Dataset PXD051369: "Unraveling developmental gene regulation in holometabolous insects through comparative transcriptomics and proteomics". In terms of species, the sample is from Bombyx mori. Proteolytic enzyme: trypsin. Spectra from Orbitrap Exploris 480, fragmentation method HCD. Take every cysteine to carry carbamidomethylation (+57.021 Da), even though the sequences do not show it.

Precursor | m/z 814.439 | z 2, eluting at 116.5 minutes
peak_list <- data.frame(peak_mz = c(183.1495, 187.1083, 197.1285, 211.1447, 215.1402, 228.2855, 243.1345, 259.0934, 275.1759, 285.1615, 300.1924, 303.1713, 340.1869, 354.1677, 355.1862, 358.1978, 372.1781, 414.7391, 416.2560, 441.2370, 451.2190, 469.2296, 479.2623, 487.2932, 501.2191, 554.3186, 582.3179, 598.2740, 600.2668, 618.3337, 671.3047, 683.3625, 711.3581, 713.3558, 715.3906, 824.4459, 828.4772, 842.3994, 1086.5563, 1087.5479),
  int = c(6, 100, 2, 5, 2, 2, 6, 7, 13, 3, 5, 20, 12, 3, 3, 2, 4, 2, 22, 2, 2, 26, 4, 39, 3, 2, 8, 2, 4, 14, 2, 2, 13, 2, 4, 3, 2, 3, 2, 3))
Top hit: (ac)-IFLAMPIEEIELPA (confidence 90%)
Modifications: acetylation on the N-terminus | Molecular formula: C77H122N14O22S | Cleavages seen: 9 of 13 | Protein match: Circadian clock-controlled protein-like (A0A8R2M6Q1) | Residues: 225-238 | Observed mass: 1626.863 Da | Stretches of unproven order: I1-F2, I10-E11, P13-A14
Interpreted peaks:
  187.1083 y2
  487.2932 b4
  469.2296 int(PIEE)
  416.2560 b3
  303.1713 b2
  618.3337 b5
  275.1759 a2
  711.3581 int(PIEEIE)
  340.1869 int(PIE)
  582.3179 int(PIEEI)
  259.0934 int(EE)
  243.1345 int(IE)
  183.1495 int(PI-CO)
  211.1447 int(PI)
  300.1924 y3
  372.1781 int(IEE)
  715.3906 b6
  285.1615 b2-H2O
  354.1677 int(IEE-H2O)
  501.2191 int(EEIE)
  215.1402 int(IE-CO)
  1086.5563 b9
  828.4772 b7